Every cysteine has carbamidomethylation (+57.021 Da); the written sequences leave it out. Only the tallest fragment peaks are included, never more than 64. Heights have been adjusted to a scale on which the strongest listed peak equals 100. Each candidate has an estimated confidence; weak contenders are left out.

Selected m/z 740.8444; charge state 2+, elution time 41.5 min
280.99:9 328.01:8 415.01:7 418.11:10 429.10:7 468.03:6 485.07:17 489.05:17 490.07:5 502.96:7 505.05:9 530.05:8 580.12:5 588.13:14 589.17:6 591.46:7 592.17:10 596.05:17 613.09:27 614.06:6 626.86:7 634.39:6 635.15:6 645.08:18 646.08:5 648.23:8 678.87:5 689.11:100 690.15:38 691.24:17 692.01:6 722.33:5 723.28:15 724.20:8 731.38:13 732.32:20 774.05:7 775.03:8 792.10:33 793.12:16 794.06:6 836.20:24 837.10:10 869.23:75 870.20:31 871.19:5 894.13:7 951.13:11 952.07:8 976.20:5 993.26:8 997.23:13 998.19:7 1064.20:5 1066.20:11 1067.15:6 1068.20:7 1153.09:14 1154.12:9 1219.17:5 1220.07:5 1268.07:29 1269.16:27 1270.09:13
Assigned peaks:
mz,ion
418.11,y4
505.05,y5 +S
592.17,y6 +S
689.11,y7 +P
836.20,y8 +F
951.13,y9 +D
1066.20,y10 +D
1153.09,y11 +S
1268.07,y12 +D
328.01,b3 +VLD
415.01,b4 +S
530.05,b5 +D
645.08,b6 +D
792.10,b7 +F
976.20,b9 +PS
1219.17,b12 +SGV
774.05,b7-H2O
731.38,precursor-H2O^2
646.08,b6 iso1
690.15,y7 iso1
793.12,b7 iso1
837.10,y8 iso1
952.07,y9 iso1
1067.15,y10 iso1
1154.12,y11 iso1
1220.07,b12 iso1
1269.16,y12 iso1
Best candidate: VLDSDDFPSSGVDK 99%
Elemental formula: C63H97N15O26
Precursor mass error: +0.9 ppm
Intensity explained: 50%
Bonds covered: 10 of 13
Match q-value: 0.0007
Measured neutral mass: 1479.674 Da
Termini: one end was not made by the enzyme

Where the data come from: Proteolysis: trypsin. The method of fragmentation was CID. Fragment m/z values are accurate only to about 0.5.